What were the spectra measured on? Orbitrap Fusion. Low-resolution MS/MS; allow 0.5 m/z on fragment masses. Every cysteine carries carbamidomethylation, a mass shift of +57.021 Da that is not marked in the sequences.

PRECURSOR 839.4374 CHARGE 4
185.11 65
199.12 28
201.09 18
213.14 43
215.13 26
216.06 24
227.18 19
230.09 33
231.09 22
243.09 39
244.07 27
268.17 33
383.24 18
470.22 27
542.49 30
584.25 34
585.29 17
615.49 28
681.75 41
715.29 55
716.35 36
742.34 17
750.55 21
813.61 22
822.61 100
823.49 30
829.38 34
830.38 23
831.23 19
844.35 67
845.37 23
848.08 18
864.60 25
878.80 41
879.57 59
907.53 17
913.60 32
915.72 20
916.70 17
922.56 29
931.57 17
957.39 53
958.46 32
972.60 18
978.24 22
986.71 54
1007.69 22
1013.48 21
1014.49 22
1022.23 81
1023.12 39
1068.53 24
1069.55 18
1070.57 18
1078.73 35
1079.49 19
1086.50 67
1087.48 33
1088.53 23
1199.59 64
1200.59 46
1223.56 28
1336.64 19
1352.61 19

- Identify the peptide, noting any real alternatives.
  IVK(+8)PNGEK(+8)PDEFESGISQALLELEMNSDLK(+8)
Chance of being right: 99%

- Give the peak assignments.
  y2 = 268.17, y3 = 383.24, y4 = 470.22, y5 = 584.25, y6 = 715.29, y7 = 844.35, y8 = 957.39, y9 = 1086.50, y10 = 1199.59, b2 = 213.14, b11 = 1223.56, b13^2+ = 750.55, b15^2+ = 822.61, b16^2+ = 878.80, b17^2+ = 922.56, b17^3+ = 615.49, b18^2+ = 986.71, b19^2+ = 1022.23, b19^3+ = 681.75, b20^2+ = 1078.73, y9-H2O = 1068.53, b12-H2O = 1352.61, b15-H2O^2+ = 813.61, a2 = 185.11, y24^3+ or b17-H2O^2+ = 913.60, b19-NH3^2+ or b19-H2O^2+ = 1013.48, y5 isotope = 585.29, y7 isotope = 845.37, y8 isotope = 958.46, y9-H2O isotope = 1069.55, y9 isotope = 1087.48, y10 isotope = 1200.59

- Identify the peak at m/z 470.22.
  m/z 470.22 = y4; the last 4 residues (SDLK), charge 1+.

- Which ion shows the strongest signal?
  m/z: 822.61 | Ion: b15^2+ | Description: the first 15 residues (IVKPNGEKPDEFESG), charge 2+

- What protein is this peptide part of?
  Small ribosomal subunit protein eS7 (RPS7, P62081), residues 8 to 37.